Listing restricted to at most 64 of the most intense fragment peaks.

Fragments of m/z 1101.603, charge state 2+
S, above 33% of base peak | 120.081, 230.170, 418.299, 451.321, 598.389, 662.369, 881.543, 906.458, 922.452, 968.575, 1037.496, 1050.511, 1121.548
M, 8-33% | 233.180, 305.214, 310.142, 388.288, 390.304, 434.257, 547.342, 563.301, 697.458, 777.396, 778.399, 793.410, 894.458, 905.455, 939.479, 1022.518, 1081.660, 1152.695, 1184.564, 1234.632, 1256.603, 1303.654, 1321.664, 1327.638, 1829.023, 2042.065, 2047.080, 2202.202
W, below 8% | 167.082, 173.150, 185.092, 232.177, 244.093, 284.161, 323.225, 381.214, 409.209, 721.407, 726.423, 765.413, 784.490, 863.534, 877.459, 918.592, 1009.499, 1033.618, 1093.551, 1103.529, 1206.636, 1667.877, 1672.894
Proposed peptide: (tmtpro)-LEDMEQALSPSVFK(tmtpro)
Assignment confidence: high, 99%
Other candidates: -
Mods: a TMTpro tag on the N-terminus and a TMTpro tag on K14 | Formula: C86[13C]14H162N18[15N]4O30S | Matched intensity: 69% | Bonds covered: 13 of 13 | Organism: Homo sapiens | Neutral mass: 2201.191 Da | Order not shown by the fragments: none
Ion assignments:
  120.081 F immonium
  167.082 internal SP-H2O
  185.092 internal SP
  284.161 internal PSV
  305.214 tag ion
  390.304 a1
  418.299 b1
  451.321 y1
  547.342 b2
  598.389 y2
  662.369 b3
  697.458 y3
  765.413 a4
  784.490 y4
  793.410 b4
  863.534 y5-H2O
  881.543 y5
  894.458 a5
  922.452 b5
  968.575 y6
  1022.518 a6
  1050.511 b6
  1081.660 y7
  1093.551 a7
  1103.529 b7-H2O
  1121.548 b7
  1152.695 y8
  1206.636 a8
  1234.632 b8
  1303.654 b9-H2O
  1321.664 b9
  2202.202 p

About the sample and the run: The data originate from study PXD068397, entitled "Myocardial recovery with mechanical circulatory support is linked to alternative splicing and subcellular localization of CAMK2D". Sampled organism(s): Homo sapiens. Digestion: trypsin. The instrument used was Q Exactive HF-X. Where isotope peaks gave a fragment's charge, it was converted to its singly charged m/z.